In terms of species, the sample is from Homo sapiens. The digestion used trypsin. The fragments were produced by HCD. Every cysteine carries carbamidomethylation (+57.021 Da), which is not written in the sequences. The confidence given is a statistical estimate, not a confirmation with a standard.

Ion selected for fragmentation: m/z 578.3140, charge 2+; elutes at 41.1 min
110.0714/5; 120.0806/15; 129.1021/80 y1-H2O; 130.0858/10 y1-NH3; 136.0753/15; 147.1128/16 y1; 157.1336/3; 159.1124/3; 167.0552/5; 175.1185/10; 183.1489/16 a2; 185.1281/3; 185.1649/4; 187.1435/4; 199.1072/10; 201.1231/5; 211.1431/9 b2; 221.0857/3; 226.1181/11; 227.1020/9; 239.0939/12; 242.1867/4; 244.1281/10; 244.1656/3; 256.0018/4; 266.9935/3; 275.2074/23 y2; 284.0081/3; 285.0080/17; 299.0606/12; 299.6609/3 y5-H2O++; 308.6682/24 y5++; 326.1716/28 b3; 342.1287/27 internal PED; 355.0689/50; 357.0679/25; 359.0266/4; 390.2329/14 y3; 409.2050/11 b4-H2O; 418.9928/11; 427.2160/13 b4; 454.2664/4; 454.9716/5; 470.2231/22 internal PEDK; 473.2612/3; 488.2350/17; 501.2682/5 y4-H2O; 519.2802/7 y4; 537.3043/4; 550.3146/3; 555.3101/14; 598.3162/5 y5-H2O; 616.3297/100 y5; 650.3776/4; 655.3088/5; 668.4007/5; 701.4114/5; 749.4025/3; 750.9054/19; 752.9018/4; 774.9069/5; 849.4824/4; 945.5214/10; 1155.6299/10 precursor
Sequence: PLDTIPEDKK [99%]
PTMs: none
Molecular formula: C51H86N12O18
Precursor error: -4.2 ppm
Matched intensity: 53%
Taxon: Homo sapiens
Residues the ladder does not order: P1-L2